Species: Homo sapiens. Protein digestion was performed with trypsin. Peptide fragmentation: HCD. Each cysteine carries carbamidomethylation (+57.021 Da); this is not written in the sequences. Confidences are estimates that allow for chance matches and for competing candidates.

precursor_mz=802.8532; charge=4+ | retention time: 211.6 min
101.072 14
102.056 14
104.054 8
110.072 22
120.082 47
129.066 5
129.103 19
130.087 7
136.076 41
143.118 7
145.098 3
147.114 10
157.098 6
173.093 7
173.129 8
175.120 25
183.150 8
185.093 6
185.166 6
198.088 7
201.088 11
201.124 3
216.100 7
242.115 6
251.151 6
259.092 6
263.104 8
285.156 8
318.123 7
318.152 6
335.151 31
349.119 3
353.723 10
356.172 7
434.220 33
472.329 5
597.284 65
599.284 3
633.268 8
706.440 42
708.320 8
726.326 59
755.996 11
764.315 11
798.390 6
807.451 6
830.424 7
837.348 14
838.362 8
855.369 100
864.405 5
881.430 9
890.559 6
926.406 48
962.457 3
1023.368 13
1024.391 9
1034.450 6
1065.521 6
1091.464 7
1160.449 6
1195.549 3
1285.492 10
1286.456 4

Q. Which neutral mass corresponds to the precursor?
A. With 1.00728 as the proton mass, (m/z − 1.00728) × 4 = 3207.384 Da.

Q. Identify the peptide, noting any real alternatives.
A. VGQSM[Oxidation]NMGSDFDVFAHITNNTAEEYVCR
Est. probability: 0.90
Could also be: VGQSMNM[Oxidation]GSDFDVFAHITNNTAEEYVCR 0.05
These differ only in where the modification sits.

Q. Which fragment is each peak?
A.
imm(Q) 101.072
imm(E) 102.056
imm(M) 104.054
imm(H) 110.072
imm(F) 120.082
a2 129.103
imm(Y) 136.076
int(TA-28) 145.098
b2 157.098
int(TA) 173.093
y1 175.120
int(QS-18) 198.088
int(AE) 201.088
int(QS) 216.100
int(HI) 251.151
int(EE) 259.092
int(DF) 263.104
b3 285.156
y2-17 318.123
y2 335.151
int(SM[Oxidation]N) 349.119
int(FAH) 356.172
y3 434.220
y4 597.284
b6 633.268
y5-18 708.320
y5 726.326
b7 764.315
y6 855.369
y7 926.406
y16^2 962.457
b19^2 1034.450
b20^2 1091.464
b12 1285.492

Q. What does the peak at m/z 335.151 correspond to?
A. The ion observed at m/z 335.151 is y2. It represents the last 2 residues (CR), charge 1+.

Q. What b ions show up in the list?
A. b2, b3, b6, b7, b12, b19 and b20.

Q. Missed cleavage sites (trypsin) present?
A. None.

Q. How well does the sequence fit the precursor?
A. The mass error is +4.4 ppm, as the calculated m/z is 802.8497.